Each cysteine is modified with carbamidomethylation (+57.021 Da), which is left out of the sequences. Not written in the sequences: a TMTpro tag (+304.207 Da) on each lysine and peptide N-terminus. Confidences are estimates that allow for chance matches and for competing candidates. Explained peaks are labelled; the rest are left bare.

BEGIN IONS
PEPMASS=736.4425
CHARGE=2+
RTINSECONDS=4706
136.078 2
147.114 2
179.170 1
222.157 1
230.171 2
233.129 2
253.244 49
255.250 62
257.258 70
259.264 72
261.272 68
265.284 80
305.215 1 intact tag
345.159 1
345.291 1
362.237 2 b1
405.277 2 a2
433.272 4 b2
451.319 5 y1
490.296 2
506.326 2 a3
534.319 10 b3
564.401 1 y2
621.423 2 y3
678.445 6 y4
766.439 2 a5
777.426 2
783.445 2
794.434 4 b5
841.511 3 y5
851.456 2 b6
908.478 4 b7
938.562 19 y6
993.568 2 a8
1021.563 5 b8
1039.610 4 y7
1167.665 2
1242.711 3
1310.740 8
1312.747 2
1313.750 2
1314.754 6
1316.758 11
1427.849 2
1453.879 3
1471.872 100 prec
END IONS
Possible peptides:
1. GATPYGGIK 90%
Formula: C55[13C]14H112N12[15N]4O18 | Calculated mass: 1470.8692 Da | Precursor error: +0.9 ppm | Protein's organism: Cricetulus griseus

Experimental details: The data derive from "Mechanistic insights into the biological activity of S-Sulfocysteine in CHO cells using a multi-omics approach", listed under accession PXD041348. The sample was sourced from Cricetulus griseus. Experimental condition: run type: fraction series; strain: CHO-K1 GS; material: cells; extract: tryptic peptides, high pH reversed-phase fraction; fraction: fraction 3. Proteins were digested with trypsin. Instrument for these spectra: timsTOF Pro.